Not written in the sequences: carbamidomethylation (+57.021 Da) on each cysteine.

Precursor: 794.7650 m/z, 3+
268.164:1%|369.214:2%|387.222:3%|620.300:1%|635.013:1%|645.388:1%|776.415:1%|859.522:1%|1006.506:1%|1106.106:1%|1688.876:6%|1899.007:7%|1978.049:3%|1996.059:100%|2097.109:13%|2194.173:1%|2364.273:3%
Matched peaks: {"645.388": "y5", "859.522": "y7 +TL", "1688.876": "y14", "1899.007": "y16 +PL", "1996.059": "y17 +P", "2097.109": "y18 +T", "387.222": "b4", "1978.049": "y17-H2O", "268.164": "b3-H2O", "369.214": "b4-H2O"}
Ranked matches:
- ATITPPLPEEIETMTLEQLKK, 0.90
Precursor mass error: -1.3 ppm
Observed mass: 2381.273 Da
Stretches of unproven order: A1-I3, P6-L7, P8-M14, T15-L16, E17-K21

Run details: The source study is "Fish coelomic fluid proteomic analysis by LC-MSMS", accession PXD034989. The peptides come from proteins digested with trypsin. Spectrometer: timsTOF Pro.